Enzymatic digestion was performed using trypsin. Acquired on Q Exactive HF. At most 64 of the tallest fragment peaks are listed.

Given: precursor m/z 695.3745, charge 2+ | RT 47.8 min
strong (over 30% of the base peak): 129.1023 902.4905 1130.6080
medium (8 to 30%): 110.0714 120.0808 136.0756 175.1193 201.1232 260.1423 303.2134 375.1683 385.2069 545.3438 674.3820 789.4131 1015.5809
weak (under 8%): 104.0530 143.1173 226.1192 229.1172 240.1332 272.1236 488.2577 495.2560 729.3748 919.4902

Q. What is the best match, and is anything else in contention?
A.
  MKDIIDELEKR (99%)

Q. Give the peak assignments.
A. imm(M) (104.05), y1 (175.12), int(DI-CO) (201.12), int(DI) (229.12), b2 (260.14), y2 (303.21), b3 (375.17), b4 (488.26), y4 (545.34), y5 (674.38), y6 (789.41), y7 (902.49), y8 (1015.58), y9 (1130.61)

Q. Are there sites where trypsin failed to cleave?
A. The number of missed sites is 2: after K2 and K10.

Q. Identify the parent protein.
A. Propionyl-CoA carboxylase beta chain (SAMN04488557_1583, A0A1I7NCN1, Hyphomicrobium facile), residues 1 to 11.